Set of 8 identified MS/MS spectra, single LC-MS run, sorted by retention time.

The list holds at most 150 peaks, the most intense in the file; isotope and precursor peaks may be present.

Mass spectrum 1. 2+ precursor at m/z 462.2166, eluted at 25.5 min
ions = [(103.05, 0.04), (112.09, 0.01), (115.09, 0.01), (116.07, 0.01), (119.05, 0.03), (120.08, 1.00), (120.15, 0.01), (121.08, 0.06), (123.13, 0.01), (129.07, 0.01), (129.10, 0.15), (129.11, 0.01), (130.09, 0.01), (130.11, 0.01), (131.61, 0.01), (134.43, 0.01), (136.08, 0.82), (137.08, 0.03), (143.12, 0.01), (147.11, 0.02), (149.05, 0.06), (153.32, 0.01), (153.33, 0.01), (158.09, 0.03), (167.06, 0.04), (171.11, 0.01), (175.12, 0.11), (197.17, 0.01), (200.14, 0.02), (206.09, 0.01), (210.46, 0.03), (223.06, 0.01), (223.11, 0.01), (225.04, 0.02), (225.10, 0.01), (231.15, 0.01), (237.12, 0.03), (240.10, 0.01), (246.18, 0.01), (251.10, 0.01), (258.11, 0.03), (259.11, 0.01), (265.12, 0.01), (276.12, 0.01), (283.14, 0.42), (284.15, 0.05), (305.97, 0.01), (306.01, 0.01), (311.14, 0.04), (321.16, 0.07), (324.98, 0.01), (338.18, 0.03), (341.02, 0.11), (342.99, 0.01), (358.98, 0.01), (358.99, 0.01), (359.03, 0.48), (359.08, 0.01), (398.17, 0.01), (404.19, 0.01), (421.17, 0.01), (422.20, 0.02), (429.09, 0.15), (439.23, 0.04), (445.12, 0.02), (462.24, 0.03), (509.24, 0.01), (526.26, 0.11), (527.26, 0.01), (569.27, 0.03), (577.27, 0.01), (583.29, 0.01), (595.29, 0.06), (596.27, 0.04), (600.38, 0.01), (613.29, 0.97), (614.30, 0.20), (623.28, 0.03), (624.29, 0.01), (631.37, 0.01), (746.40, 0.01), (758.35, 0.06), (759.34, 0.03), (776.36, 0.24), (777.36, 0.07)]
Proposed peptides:
* FYSSTYR (99%)
Organism: Clostridioides difficile
Measured neutral mass: 922.419 Da
Explained peaks: 120.08 (Imm-F), 613.29 (y5), 136.08 (Imm-Y), 283.14 (a2), 776.36 (y6), 614.30 (y5 isotope), 526.26 (y4), 175.12 (y1), 321.16 (y2-NH3), 777.36 (y6 isotope), 758.35 (y6-H2O), 595.29 (y5-H2O), 121.08 (Imm-F isotope), 284.15 (a2 isotope), 311.14 (b2), 596.27 (y5-NH3), 439.23 (y3), 137.08 (Imm-Y isotope), 158.09 (y1-NH3), 759.34 (y6-H2O isotope), 237.12 (internal TY-CO), 338.18 (y2), 422.20 (y3-NH3), 265.12 (internal TY), 509.24 (y4-NH3), 223.11 (internal YS-CO), 527.26 (y4 isotope), 112.09 (Imm-R-NH3), 251.10 (internal YS), 129.11 (Imm-R), 398.17 (b3)

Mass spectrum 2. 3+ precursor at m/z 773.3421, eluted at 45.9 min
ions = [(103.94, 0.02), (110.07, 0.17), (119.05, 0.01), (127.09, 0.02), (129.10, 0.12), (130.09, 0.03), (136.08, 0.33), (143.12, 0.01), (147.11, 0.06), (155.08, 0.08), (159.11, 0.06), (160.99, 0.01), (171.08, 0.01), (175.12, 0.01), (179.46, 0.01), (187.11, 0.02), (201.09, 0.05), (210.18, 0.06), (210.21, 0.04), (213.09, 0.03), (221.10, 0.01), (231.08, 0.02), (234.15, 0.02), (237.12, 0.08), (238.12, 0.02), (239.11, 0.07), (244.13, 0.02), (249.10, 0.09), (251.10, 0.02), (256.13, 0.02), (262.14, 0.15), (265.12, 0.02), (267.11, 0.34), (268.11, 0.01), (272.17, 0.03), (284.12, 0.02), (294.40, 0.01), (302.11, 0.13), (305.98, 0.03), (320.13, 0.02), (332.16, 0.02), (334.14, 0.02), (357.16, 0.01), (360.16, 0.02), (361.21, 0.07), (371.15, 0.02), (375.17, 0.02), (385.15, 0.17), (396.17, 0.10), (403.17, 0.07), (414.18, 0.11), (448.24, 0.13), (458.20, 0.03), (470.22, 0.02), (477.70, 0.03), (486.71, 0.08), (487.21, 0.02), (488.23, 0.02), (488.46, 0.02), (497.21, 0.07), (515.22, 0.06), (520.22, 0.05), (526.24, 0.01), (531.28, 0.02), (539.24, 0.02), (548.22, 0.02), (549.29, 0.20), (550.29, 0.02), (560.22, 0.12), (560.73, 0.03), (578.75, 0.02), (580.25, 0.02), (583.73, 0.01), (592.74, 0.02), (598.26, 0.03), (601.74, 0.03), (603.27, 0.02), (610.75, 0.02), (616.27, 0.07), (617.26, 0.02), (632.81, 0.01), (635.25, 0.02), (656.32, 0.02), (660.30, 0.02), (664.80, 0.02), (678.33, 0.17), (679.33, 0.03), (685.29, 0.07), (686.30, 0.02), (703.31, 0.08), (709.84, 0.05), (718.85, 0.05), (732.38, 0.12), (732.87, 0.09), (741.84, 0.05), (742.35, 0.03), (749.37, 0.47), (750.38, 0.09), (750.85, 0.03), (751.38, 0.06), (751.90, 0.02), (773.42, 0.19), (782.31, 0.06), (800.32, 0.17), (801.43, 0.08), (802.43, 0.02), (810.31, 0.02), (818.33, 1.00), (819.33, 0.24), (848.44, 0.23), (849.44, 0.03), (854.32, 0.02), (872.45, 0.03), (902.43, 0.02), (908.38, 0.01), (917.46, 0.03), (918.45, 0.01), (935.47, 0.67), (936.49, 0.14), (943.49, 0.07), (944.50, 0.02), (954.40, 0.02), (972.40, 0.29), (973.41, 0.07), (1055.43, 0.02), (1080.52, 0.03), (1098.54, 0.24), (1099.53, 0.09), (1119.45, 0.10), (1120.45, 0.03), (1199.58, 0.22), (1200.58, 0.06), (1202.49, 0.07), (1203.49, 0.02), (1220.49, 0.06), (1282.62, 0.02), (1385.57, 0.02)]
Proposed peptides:
* HEFTTSDPGM(ox)TYSVAETSVDK (99%)
Organism: Clostridioides difficile
Measured neutral mass: 2317.004 Da
Explained peaks: 818.33 (b7), 935.47 (y9), 749.37 (y7), 267.11 (b2), 136.08 (Imm-Y), 972.40 (b9), 819.33 (b7 isotope), 1098.54 (y10), 848.44 (y8), 1199.58 (y11), 549.29 (y5), 110.07 (Imm-H), 800.32 (b7-H2O), 678.33 (y6), 262.14 (y2), 448.24 (y4), 560.22 (b10++), 129.10 (y1-H2O), 414.18 (b3), 396.17 (b3-H2O), 1119.45 (b10), 249.10 (b2-H2O), 750.38 (y7 isotope), 1099.53 (y10 isotope), 155.08 (internal PG), 237.12 (internal TY-CO), 703.31 (b6), 486.71 (b9++), 1202.49 (b11-H2O), 685.29 (b6-H2O), 973.41 (b9 isotope), 361.21 (y3), 616.27 (b5), 497.21 (b4-H2O), 239.11 (a2), 515.22 (b4), 1200.58 (y11 isotope), 751.38 (y7 2nd isotope), 1220.49 (b11), 147.11 (y1), 159.11 (internal SV-CO), 741.84 (y14-H2O++), 718.85 (y14-CH4SO++), 201.09 (internal AE), 750.85 (y14++), 560.73 (b10++ isotope), 849.44 (y8 isotope), 601.74 (b11-H2O++), 679.33 (y6 isotope), 458.20 (b8++), 213.09 (internal DP), 598.26 (b5-H2O), 477.70 (b9-H2O++), 130.09 (y1-NH3), 1120.45 (b10 isotope), 917.46 (y9-H2O), 1080.52 (y10-H2O), 610.75 (b11++), 550.29 (y5 isotope), 265.12 (internal TY), 251.10 (internal YS), 954.40 (b9-H2O), 127.09 (internal PG-CO), 187.11 (internal SV), 1203.49 (b11-H2O isotope), 664.80 (y12-H2O++), 686.30 (b6-H2O isotope), 244.13 (y2-H2O), 487.21 (b9++ isotope), 531.28 (y5-H2O), 1282.62 (y12-CH4SO), 268.11 (b2 isotope), 918.45 (y9-NH3)

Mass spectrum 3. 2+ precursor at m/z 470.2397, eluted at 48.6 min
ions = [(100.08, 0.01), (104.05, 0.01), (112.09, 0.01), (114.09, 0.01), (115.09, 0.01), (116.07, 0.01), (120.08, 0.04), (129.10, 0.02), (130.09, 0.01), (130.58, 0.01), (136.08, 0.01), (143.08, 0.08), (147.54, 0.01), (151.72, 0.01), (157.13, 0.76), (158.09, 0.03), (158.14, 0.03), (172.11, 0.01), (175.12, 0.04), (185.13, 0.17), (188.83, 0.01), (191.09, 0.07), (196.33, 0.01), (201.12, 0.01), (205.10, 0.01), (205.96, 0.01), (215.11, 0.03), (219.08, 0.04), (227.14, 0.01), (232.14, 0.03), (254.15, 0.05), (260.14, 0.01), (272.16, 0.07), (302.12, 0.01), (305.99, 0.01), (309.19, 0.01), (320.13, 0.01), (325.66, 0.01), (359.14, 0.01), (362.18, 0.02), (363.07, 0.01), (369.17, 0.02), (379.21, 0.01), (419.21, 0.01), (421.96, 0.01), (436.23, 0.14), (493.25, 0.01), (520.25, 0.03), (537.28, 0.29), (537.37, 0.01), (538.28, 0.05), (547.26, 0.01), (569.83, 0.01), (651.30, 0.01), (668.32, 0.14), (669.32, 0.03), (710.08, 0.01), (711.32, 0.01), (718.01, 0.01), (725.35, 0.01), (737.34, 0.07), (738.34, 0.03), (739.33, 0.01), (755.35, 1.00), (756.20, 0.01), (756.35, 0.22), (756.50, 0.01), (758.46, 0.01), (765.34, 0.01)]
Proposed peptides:
* AISMTGFGR (99%)
Organism: Clostridioides difficile
Measured neutral mass: 938.465 Da
Explained peaks: 755.35 (y7), 157.13 (a2), 537.28 (y5), 756.35 (y7 isotope), 185.13 (b2), 668.32 (y6), 436.23 (y4), 191.09 (internal SM-CO), 737.34 (y7-H2O), 272.16 (b3), 254.15 (b3-H2O), 538.28 (y5 isotope), 120.08 (Imm-F), 175.12 (y1), 219.08 (internal SM), 738.34 (y7-H2O isotope), 158.14 (a2 isotope), 215.11 (y2-NH3), 520.25 (y5-NH3), 669.32 (y6 isotope), 158.09 (y1-NH3), 232.14 (y2), 362.18 (y3-NH3), 369.17 (y7-H2O++), 201.12 (internal IS), 379.21 (y3), 104.05 (Imm-M), 325.66 (y6-H2O++), 419.21 (y4-NH3), 320.13 (internal SMT), 205.10 (internal GF), 112.09 (Imm-R-NH3), 260.14 (y5-H2O++), 302.12 (internal SMT-H2O)

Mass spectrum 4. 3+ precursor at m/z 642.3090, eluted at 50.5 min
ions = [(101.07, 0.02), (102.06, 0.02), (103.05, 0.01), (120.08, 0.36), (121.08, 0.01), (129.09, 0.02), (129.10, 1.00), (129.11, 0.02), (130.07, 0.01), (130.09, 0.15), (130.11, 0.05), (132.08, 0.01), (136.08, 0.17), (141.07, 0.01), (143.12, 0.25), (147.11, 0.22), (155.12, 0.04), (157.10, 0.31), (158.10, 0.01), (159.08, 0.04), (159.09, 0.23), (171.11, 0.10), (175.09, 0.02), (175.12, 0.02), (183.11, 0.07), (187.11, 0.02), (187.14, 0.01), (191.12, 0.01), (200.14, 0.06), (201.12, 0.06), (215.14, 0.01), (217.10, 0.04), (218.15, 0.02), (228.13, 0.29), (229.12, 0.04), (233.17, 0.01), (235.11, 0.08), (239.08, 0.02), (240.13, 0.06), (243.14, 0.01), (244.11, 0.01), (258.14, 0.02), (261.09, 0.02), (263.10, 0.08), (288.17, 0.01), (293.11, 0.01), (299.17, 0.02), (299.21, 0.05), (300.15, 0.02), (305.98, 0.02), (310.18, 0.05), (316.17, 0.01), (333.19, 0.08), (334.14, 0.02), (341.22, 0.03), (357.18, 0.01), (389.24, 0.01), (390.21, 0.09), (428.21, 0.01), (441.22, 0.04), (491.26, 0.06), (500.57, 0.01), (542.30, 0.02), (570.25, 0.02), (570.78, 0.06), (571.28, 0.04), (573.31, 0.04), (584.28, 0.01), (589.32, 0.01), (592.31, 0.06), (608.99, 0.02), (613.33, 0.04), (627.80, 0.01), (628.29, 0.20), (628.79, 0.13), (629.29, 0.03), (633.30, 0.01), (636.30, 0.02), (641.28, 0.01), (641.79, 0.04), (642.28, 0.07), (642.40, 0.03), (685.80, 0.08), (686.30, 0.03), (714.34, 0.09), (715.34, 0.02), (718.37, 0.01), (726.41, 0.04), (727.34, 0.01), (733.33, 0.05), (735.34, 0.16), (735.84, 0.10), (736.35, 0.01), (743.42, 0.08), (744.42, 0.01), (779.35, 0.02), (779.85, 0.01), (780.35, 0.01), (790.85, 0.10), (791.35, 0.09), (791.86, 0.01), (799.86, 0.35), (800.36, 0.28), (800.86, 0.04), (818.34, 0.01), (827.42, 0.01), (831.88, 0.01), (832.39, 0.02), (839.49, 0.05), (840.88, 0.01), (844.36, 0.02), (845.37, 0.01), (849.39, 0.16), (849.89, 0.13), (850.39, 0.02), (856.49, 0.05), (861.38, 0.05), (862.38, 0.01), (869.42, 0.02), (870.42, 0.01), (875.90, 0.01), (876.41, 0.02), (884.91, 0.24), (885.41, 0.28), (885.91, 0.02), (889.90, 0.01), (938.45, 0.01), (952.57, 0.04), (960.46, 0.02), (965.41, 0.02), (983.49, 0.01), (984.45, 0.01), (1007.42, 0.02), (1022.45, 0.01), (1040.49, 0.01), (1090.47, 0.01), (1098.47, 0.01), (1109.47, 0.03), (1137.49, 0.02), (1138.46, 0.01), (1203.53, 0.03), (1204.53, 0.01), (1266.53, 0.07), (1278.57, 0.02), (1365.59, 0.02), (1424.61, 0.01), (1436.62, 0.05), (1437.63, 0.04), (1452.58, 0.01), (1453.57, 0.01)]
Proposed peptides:
* GVAVEVDDRDNYTTGWK (99%)
Organism: Clostridioides difficile
Measured neutral mass: 1923.905 Da
Explained peaks: 129.10 (a2), 799.86 (y13++), 157.10 (b2), 228.13 (b3), 800.36 (y13++ isotope), 885.41 (y15++ isotope), 143.12 (internal VA-CO), 884.91 (y15++), 159.09 (Imm-W), 147.11 (y1), 628.29 (y10++), 136.08 (Imm-Y), 849.39 (y14++), 735.34 (y12++), 130.09 (y1-NH3), 849.89 (y14++ isotope), 628.79 (y10++ isotope), 735.84 (y12++ isotope), 171.11 (internal VA), 790.85 (y13-H2O++), 390.21 (y3), 791.35 (y13-H2O++ isotope), 333.19 (y2), 685.80 (y11++), 491.26 (y4), 201.12 (internal VE-CO), 570.78 (y9++), 592.31 (y5), 200.14 (a3), 159.08 (internal TG), 571.28 (y9++ isotope), 229.12 (internal VE), 800.86 (y13++ 2nd isotope), 300.15 (internal AVE), 102.06 (Imm-E), 869.42 (y7), 129.11 (Imm-R), 885.91 (y15++ 2nd isotope), 876.41 (y15-NH3++), 850.39 (y14++ 2nd isotope), 984.45 (y8), 244.11 (internal GW), 840.88 (y14-NH3++), 791.86 (y13-H2O++ 2nd isotope), 870.42 (y7 isotope), 158.10 (b2 isotope), 141.07 (internal TG-H2O), 316.17 (y2-NH3)
Probably co-isolated: FDAMEKNEVQYEMYK, 3+, precursor 642.29. Ions: 263.10 (b2), 310.18 (y2), 334.14 (b3), 441.22 (y3), 733.33 (y5), 861.38 (y6), 965.41 (b8)

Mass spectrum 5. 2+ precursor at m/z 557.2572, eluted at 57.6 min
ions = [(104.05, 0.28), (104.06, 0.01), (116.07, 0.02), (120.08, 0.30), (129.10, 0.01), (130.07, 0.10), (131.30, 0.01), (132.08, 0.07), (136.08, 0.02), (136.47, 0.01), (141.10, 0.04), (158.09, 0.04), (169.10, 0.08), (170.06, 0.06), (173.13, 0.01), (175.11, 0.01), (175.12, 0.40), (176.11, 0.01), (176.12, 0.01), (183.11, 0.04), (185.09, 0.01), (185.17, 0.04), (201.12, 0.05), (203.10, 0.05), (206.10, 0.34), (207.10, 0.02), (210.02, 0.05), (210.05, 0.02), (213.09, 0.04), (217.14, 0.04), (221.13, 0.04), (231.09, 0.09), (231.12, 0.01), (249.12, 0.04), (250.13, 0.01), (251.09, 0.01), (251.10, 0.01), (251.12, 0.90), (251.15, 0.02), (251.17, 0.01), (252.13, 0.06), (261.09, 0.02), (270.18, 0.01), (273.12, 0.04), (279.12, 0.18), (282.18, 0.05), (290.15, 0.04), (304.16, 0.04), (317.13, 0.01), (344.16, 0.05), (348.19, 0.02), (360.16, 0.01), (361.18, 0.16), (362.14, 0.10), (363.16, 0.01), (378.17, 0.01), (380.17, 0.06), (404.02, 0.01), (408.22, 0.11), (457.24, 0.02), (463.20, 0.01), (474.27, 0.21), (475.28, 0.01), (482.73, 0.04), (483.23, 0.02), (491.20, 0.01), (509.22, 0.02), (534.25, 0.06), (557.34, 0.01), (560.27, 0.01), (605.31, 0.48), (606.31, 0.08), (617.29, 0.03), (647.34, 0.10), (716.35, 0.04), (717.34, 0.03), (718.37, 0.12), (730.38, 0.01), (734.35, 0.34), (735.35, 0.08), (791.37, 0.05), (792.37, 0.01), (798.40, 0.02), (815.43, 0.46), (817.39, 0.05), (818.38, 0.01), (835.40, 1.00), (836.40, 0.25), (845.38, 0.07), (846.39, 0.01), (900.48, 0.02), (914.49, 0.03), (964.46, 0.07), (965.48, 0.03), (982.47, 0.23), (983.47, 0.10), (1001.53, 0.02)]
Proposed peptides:
* MFTEMIADR (99%)
Organism: Clostridioides difficile
Measured neutral mass: 1112.500 Da
Explained peaks: 835.40 (y7), 251.12 (a2), 605.31 (y5), 175.12 (y1), 734.35 (y6), 120.08 (Imm-F), 104.05 (Imm-M), 836.40 (y7 isotope), 982.47 (y8), 474.27 (y4), 279.12 (b2), 361.18 (y3), 983.47 (y8 isotope), 735.35 (y6 isotope), 606.31 (y5 isotope), 964.46 (y8-H2O), 380.17 (b3), 252.13 (a2 isotope), 344.16 (y3-NH3), 817.39 (y7-H2O), 482.73 (y8-H2O++), 716.35 (y6-H2O), 221.13 (internal FT-CO), 273.12 (y2-NH3), 158.09 (y1-NH3), 290.15 (y2), 249.12 (internal FT), 483.23 (y8-H2O++ isotope), 457.24 (y4-NH3), 261.09 (internal EM), 475.28 (y4 isotope), 491.20 (b4-H2O), 176.12 (y1 isotope), 250.13 (internal FT isotope)
Probably co-isolated: LSVPALTEER, 2+, precursor 557.81. Ions: 201.12 (b2), 304.16 (y2), 534.25 (y4), 647.34 (y5), 718.37 (y6), 815.43 (y7), 914.49 (y8), 1001.53 (y9)

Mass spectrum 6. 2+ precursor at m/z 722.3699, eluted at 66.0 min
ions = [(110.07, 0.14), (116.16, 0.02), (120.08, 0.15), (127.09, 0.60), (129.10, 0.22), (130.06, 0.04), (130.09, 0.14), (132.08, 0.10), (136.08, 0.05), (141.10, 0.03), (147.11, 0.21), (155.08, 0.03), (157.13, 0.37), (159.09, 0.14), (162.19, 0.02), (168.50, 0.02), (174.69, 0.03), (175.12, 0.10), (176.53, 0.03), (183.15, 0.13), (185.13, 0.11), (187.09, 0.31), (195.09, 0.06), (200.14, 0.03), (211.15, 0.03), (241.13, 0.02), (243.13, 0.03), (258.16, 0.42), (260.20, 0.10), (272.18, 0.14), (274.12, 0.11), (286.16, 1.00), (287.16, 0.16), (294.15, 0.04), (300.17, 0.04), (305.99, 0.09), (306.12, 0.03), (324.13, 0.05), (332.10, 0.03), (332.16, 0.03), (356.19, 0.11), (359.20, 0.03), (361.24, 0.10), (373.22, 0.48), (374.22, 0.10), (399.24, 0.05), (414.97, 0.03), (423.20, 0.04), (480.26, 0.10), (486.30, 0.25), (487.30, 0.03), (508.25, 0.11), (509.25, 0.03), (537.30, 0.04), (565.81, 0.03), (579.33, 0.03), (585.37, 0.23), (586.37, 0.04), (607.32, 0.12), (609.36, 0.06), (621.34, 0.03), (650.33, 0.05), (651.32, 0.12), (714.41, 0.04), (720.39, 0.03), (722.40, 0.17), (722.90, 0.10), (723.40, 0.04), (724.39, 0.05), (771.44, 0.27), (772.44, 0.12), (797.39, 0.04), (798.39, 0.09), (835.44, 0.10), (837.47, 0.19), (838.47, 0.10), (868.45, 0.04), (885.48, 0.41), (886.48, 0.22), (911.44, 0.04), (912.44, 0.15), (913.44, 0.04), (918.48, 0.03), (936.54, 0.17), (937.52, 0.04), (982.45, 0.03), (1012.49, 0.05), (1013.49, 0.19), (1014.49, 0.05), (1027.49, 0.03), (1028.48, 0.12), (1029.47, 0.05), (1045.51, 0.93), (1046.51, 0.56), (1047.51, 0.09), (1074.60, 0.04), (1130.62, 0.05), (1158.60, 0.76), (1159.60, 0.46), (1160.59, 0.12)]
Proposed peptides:
* VWIC(cam)NGEVLPTR (90%)
Organism: Clostridioides difficile
Measured neutral mass: 1442.725 Da
Explained peaks: 286.16 (b2), 1045.51 (y9), 1158.60 (y10), 1046.51 (y9 isotope), 373.22 (y3), 1159.60 (y10 isotope), 258.16 (a2), 885.48 (y8), 771.44 (y7), 486.30 (y4), 585.37 (y5), 886.48 (y8 isotope), 287.16 (b2 isotope), 159.09 (Imm-W), 272.18 (internal WI-CO), 183.15 (internal LP-CO), 1028.48 (y9-NH3), 772.44 (y7 isotope), 1160.59 (y10 2nd isotope), 274.12 (internal IC(cam)), 356.19 (y3-NH3), 175.12 (y1), 1047.51 (y9 2nd isotope), 399.24 (b3), 714.41 (y6), 586.37 (y5 isotope), 868.45 (y8-NH3), 300.17 (internal WI), 211.15 (internal LP), 487.30 (y4 isotope), 332.10 (internal C(cam)NG)
Probably co-isolated: AIEGHVLDTFTLK, 2+, precursor 722.39. Ions: 147.11 (y1), 185.13 (b2), 260.20 (y2), 361.24 (y3), 508.25 (b5), 607.32 (b6), 609.36 (y5), 724.39 (y6), 835.44 (b8), 837.47 (y7), 936.54 (y8), 1130.62 (y10)

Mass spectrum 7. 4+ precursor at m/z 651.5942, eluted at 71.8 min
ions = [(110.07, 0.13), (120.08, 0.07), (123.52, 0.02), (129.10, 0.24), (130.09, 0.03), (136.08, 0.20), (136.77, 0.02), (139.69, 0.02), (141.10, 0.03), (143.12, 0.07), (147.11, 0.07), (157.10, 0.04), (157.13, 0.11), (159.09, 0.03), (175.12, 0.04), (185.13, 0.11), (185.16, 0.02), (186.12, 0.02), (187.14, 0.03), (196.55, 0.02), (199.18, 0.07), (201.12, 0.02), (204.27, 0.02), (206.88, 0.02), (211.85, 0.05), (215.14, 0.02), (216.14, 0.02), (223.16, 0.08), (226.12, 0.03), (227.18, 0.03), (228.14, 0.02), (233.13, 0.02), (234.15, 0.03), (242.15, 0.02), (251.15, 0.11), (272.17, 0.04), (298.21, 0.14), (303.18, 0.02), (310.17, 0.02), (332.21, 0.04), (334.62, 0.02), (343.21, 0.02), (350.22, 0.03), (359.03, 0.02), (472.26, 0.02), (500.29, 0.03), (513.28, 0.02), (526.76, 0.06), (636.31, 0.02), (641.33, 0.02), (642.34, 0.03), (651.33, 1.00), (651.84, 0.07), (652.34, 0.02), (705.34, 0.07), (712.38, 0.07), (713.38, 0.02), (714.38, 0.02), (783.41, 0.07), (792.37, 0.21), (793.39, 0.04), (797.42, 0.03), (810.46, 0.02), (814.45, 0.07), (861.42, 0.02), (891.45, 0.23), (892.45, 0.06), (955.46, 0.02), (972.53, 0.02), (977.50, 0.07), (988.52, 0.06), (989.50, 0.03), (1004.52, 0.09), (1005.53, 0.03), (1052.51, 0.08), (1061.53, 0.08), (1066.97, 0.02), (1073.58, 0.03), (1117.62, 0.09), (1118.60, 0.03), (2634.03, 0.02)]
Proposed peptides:
* HLVYQAAINKDLGKPYGVEAAM(ox)AK (90%)
Organism: Clostridioides difficile
Measured neutral mass: 2602.348 Da
Explained peaks: 129.10 (y1-H2O), 136.08 (Imm-Y), 110.07 (Imm-H), 251.15 (b2), 1052.51 (y10), 223.16 (a2), 783.41 (b7), 147.11 (y1), 712.38 (b6), 526.76 (y10++), 988.52 (y10-CH4SO), 332.21 (b3-H2O), 797.42 (y15++), 130.09 (y1-NH3), 350.22 (b3), 955.46 (y9), 641.33 (b5), 636.31 (y6), 713.38 (b6 isotope), 513.28 (b4), 201.12 (y2-NH3)
Probably co-isolated: AILIVSGLEGDSK, 2+, precursor 651.37. Ions: 185.13 (b2), 234.15 (y2), 298.21 (b3), 705.34 (y7), 792.37 (y8), 891.45 (y9), 1004.52 (y10), 1117.62 (y11)

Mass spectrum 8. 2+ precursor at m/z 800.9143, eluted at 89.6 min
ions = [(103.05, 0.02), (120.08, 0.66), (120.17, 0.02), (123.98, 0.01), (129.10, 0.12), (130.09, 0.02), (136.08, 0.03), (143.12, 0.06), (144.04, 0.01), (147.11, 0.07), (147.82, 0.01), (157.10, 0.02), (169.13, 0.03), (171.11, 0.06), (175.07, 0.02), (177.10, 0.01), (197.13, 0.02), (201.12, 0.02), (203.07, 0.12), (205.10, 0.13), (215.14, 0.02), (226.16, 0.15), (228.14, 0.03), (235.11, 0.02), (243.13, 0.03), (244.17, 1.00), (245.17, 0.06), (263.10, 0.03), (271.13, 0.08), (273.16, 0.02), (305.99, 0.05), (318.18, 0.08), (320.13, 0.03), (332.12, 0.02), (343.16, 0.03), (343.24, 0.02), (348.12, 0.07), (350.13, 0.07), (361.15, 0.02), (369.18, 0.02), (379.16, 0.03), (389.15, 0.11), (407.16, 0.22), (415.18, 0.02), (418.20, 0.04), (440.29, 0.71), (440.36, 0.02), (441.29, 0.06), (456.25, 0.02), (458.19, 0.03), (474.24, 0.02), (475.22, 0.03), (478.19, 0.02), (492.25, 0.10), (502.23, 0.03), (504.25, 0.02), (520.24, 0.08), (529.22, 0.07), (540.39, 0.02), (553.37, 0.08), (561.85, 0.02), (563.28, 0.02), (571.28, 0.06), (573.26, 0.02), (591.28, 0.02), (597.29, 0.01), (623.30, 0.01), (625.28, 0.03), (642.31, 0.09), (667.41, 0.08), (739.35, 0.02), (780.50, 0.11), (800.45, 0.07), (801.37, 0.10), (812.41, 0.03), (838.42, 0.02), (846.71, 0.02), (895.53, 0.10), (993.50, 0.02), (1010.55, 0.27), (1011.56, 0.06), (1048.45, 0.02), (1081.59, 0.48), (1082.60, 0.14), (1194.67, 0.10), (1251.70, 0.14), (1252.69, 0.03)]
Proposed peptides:
* SDFGLADDLNIPVPK (99%)
Organism: Clostridioides difficile
Measured neutral mass: 1599.814 Da
Explained peaks: 244.17 (y2), 440.29 (y4), 120.08 (Imm-F), 1081.59 (y10), 1010.55 (y9), 407.16 (b4), 226.16 (y2-H2O), 1251.70 (y12), 1082.60 (y10 isotope), 205.10 (internal FG), 129.10 (y1-H2O), 203.07 (b2), 780.50 (y7), 389.15 (b4-H2O), 895.53 (y8), 1194.67 (y11), 492.25 (a5), 667.41 (y6), 553.37 (y5), 318.18 (internal FGL), 520.24 (b5), 350.13 (b3), 147.11 (y1), 441.29 (y4 isotope), 245.17 (y2 isotope), 1011.56 (y9 isotope), 171.11 (internal GL), 143.12 (internal GL-CO), 1252.69 (y12 isotope), 343.16 (internal DLN), 458.19 (internal DDLN), 320.13 (internal DFG), 228.14 (internal LN), 502.23 (b5-H2O), 263.10 (internal DF), 169.13 (internal PV-CO), 379.16 (a4), 332.12 (b3-H2O), 415.18 (internal LADD), 130.09 (y1-NH3), 235.11 (internal DF-CO), 343.24 (y3), 591.28 (b6), 1048.45 (b10), 456.25 (internal DLNI), 573.26 (b6-H2O), 175.07 (a2), 197.13 (internal PV), 563.28 (a6), 177.10 (internal FG-CO)

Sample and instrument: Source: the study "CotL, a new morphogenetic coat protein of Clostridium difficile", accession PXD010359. In terms of species, the sample is from Clostridioides difficile 630. Protein digestion was performed with trypsin. Setup: Q Exactive HF, HCD.